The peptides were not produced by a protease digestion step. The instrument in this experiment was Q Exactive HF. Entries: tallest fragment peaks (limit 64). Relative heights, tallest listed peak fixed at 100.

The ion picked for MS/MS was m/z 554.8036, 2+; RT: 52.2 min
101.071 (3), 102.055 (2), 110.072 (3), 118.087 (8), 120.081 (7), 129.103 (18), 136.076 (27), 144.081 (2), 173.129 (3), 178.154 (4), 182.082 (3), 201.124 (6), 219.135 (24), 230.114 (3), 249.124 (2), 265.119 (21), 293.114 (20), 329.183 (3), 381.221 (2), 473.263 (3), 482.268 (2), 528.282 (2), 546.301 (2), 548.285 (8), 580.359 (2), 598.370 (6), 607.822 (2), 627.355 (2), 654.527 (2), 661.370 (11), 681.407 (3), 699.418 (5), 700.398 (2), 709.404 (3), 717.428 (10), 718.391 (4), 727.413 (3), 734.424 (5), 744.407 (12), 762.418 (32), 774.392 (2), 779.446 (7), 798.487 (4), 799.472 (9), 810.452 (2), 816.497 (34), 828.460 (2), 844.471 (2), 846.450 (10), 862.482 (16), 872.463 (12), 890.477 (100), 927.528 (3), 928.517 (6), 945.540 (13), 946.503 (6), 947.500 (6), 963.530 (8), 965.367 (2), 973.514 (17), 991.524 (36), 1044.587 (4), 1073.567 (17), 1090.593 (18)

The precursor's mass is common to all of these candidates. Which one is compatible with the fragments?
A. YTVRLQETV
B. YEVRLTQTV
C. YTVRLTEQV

Candidate B, YEVRLTQTV. Matched b and y ions by option: 8 for A, 11 for B and 6 for C.

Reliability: high
Ions assigned:
118.087  y(1)
219.135  y(2)
717.428  y(6)
816.497  y(7)
945.540  y(8)
293.114  b(2)
548.285  b(4)
661.370  b(5)
762.418  b(6)
890.477  b(7)
991.524  b(8)
201.124  y(2)-H2O
329.183  y(3)-H2O
699.418  y(6)-H2O
700.398  y(6)-NH3
798.487  y(7)-H2O
799.472  y(7)-NH3
927.528  y(8)-H2O
928.517  y(8)-NH3
744.407  b(6)-H2O
872.463  b(7)-H2O
973.514  b(8)-H2O
265.119  a(2)
734.424  a(6)
862.482  a(7)
963.530  a(8)
230.114  int(TQ)
101.071  Q immonium
102.055  E immonium
136.076  Y immonium